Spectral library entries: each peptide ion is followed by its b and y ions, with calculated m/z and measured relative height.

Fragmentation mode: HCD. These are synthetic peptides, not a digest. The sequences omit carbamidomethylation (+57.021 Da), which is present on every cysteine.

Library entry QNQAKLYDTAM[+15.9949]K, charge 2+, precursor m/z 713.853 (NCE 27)
147.113, 60% y1; 243.109, 20% b2; 294.148, 40% y2; 365.185, 20% y3; 371.167, 20% b3; 442.204, 20% b4; 466.233, 100% y4; 581.260, 30% y5; 592.803, 20% y10++; 640.801, 20% b11++
649.824, 20% y11++; 683.383, 10% b6; 744.323, 40% y6; 857.407, 50% y7; 961.474, 30% b8; 985.502, 30% y8; 1056.539, 30% y9; 1133.559, 10% b10; 1184.598, 20% y10

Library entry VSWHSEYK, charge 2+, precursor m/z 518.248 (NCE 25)
147.113, 17% y1; 187.108, 18% b2; 310.176, 52% y2; 332.158, 6% y5++; 425.198, 72% y6++; 439.219, 2% y3; 468.714, 100% y7++; 510.246, 11% b4; 526.251, 30% y4; 597.278, 3% b5
663.310, 45% y5; 726.321, 33% b6; 849.389, 43% y6; 889.384, 12% b7; 936.421, 36% y7

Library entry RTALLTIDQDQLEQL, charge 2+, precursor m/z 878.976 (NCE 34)
132.102, 17% y1; 258.156, 5% b2; 260.160, 47% y2; 329.193, 16% b3; 385.250, 4% b7++; 389.203, 7% y3; 442.277, 47% b4; 442.764, 5% b8++; 502.287, 3% y4; 506.793, 4% b9++
555.361, 100% b5; 564.306, 13% b10++; 628.336, 4% b11++; 656.409, 64% b6; 684.878, 14% b12++; 769.493, 87% b7; 884.520, 100% b8; 1012.579, 28% b9; 1127.605, 91% b10; 1255.664, 71% b11
1368.748, 30% b12; 1497.791, 55% b13; 1625.849, 1% b14

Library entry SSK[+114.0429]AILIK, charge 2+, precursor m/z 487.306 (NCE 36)
147.113, 100% y1; 175.071, 14% b2; 260.197, 53% y2; 373.281, 42% y3; 400.274, 4% y6++; 417.209, 12% b3; 443.790, 6% y7++; 486.365, 24% y4; 488.246, 12% b4; 557.402, 71% y5
601.330, 21% b5; 714.414, 11% b6; 799.540, 16% y6; 886.572, 4% y7

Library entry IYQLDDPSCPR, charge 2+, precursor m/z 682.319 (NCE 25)
272.172, 21% y2; 277.155, 31% b2; 308.647, 8% y5++; 405.213, 71% b3; 432.202, 5% y3; 518.297, 12% b4; 519.234, 5% y4; 544.245, 47% y9++; 616.287, 100% y5; 625.777, 28% y10++
633.324, 7% b5; 731.314, 38% y6; 748.351, 10% b6; 846.341, 79% y7; 959.425, 90% y8; 1087.484, 53% y9; 1092.467, 3% b9; 1250.547, 5% y10

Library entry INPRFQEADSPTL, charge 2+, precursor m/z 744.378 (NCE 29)
228.134, 14% b2; 233.150, 10% y2; 330.202, 72% y3; 417.234, 12% y4; 481.288, 3% b4; 579.781, 10% b10++; 628.307, 4% b11++; 630.815, 7% y11++; 678.831, 9% b12++; 756.415, 13% b6
885.458, 12% b7; 956.495, 17% b8; 1071.522, 50% b9; 1158.554, 100% b10; 1260.622, 21% y11; 1356.654, 4% b12